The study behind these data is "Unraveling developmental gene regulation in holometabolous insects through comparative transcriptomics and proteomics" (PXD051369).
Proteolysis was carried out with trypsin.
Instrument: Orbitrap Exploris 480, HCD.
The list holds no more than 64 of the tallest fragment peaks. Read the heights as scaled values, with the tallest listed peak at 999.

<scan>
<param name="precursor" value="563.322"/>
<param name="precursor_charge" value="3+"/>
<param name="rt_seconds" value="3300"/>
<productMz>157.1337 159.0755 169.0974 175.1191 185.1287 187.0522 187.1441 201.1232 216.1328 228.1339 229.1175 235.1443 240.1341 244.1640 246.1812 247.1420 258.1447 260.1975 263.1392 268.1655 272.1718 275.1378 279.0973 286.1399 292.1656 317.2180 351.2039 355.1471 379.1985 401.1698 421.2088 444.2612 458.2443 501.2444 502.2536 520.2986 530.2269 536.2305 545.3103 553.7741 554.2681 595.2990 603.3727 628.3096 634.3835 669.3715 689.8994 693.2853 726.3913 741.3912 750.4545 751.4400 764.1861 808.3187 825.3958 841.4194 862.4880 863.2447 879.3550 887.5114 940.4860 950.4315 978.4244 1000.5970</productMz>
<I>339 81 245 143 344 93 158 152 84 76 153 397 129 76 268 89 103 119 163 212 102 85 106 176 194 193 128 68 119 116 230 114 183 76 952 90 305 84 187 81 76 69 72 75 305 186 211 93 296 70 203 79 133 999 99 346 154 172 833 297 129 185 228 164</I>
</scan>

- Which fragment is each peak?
  y2 +LK at 260.1975, y6 at 750.4545, y7 +H at 887.5114, y7^2 at 444.2612, y8 +I at 1000.5970, y11^2 +PAV at 634.3835, b2 +YK at 292.1656, b3 +E at 421.2088, y12-H2O^2 at 689.8994, b2-NH3 at 275.1378

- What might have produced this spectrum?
  YKEPAVIHFQSKLK (99%)
Looks chimeric with: ALVDGPGSGVPR, charge 2, m/z 562.81; its peaks: y1 at 175.1191, b2 at 185.1287, y2 at 272.1718, y7 at 669.3715, y8 at 726.3913, y9 at 841.4194, y10 at 940.4860